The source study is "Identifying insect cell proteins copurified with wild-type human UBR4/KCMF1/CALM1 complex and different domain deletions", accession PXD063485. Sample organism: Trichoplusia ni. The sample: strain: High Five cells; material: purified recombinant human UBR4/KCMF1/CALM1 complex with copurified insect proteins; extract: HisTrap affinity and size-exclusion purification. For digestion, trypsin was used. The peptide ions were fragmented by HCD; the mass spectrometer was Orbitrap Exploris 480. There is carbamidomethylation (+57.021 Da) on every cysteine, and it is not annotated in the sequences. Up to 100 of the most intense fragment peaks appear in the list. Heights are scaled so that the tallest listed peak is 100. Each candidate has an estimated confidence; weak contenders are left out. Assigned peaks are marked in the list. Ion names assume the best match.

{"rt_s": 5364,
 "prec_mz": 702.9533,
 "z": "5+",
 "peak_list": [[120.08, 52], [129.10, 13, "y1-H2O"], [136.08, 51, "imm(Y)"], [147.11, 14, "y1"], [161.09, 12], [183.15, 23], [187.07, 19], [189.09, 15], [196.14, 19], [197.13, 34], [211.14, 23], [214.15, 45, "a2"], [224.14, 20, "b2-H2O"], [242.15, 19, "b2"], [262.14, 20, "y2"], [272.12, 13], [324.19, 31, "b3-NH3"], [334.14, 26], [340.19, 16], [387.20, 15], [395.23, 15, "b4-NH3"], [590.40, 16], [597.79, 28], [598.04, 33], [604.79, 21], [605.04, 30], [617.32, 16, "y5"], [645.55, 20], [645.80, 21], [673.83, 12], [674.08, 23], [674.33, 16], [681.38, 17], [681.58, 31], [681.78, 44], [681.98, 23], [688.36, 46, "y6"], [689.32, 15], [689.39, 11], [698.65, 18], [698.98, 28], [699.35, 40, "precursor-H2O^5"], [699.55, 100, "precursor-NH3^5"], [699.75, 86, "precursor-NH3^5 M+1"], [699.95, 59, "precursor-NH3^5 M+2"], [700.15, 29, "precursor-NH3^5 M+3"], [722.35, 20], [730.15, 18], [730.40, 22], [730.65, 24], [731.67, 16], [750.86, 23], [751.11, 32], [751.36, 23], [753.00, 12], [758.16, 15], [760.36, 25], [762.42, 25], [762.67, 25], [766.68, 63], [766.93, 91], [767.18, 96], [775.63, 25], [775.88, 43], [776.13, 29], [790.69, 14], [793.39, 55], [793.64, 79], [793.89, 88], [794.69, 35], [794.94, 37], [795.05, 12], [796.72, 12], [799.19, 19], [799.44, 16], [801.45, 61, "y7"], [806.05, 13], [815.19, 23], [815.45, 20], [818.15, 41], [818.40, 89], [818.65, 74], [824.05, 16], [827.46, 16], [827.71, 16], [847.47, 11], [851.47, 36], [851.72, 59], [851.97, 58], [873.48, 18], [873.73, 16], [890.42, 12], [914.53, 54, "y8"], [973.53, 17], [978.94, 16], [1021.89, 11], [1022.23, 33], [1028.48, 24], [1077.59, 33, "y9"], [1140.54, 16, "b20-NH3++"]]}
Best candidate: QLVAVNRWYSEGAYRCSQAGHYLLANIQDK
Match probability: 90%
Mods: only the fixed ones | Chemical formula: C155H236N46O46S | Precursor error: +1.1 ppm | Backbone bonds with an ion: 8 of 29 | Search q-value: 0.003 | Measured neutral mass: 3509.730 Da